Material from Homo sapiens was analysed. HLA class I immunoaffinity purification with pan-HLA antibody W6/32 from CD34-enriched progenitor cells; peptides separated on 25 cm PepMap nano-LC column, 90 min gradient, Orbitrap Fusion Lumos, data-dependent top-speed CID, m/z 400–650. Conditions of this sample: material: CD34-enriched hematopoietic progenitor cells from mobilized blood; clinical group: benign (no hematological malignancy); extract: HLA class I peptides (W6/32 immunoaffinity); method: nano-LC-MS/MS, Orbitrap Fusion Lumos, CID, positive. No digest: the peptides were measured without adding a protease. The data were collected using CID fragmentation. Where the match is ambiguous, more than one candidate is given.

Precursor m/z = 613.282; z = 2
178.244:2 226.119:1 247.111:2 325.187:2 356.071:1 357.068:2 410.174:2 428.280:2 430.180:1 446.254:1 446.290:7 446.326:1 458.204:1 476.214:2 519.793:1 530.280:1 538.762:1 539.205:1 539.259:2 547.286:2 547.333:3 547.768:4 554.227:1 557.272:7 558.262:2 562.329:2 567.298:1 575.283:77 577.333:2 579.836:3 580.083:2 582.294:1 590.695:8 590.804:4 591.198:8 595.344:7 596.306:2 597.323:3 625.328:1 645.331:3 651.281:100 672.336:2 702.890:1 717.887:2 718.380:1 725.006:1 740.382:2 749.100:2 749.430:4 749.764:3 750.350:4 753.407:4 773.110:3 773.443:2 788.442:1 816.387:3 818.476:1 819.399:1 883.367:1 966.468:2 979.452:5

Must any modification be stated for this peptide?
No, none to report.

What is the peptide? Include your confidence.
SYPQVPGSYPM - very strong

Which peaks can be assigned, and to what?
int(PQ) 226.119
y2 247.111
int(PQV) 325.187
y3 410.174
b4-H2O 458.204
b4 476.214
a5 547.286
y5 554.227
b5-H2O 557.272
b5 575.283
y6 651.281
b6 672.336
y7 750.350
b8 816.387
b9 979.452

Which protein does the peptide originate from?
RNA-binding protein EWS (EWSR1, Q01844), residues 171 to 181.

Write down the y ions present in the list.
y2, y3, y5, y6 and y7.